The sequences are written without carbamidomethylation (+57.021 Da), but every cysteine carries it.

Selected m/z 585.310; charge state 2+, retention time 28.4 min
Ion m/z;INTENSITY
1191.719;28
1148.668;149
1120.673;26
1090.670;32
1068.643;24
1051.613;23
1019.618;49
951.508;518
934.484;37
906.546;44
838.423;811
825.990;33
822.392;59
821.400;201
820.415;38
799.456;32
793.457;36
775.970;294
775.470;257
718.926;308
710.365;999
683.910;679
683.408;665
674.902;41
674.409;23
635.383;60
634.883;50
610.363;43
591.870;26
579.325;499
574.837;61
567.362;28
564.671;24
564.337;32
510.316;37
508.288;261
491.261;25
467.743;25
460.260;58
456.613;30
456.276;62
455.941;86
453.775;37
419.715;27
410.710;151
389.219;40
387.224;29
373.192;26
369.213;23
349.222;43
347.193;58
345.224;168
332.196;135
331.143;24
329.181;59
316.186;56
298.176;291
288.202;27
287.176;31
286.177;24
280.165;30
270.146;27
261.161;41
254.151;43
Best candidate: AFLQMAYGLR (high, 99%)
Mods: none; Elemental formula: C54H84N14O13S; Theoretical neutral mass: 1168.6063 Da; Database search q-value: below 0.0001; Residues whose order the peaks leave open: A1-F2, L9-R10
Identified fragments:
* 710.365 = y6
* 838.423 = y7
* 951.508 = y8
* 579.325 = y5
* 508.288 = y4
* 821.400 = y7-NH3
* 345.224 = y3
* 332.196 = b3
* 261.161 = internal FL
* 389.219 = internal FLQ
* 934.484 = y8-NH3
* 419.715 = y7++
* 288.202 = y2
* 373.192 = internal LQM
* 467.743 = y8-NH3++
* 491.261 = y4-NH3
* 331.143 = internal QMA

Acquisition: Sample from Myxococcus xanthus. Sample conditions: material: cells; treatment: biotin 100 µM and cephalexin 35 µg/ml; time: 4 h; medium: 1% CTT liquid medium; extract: streptavidin enrichment of biotinylated proteins, on-bead tryptic digest. The protease used was trypsin. These are HCD spectra acquired on Orbitrap Exploris 480.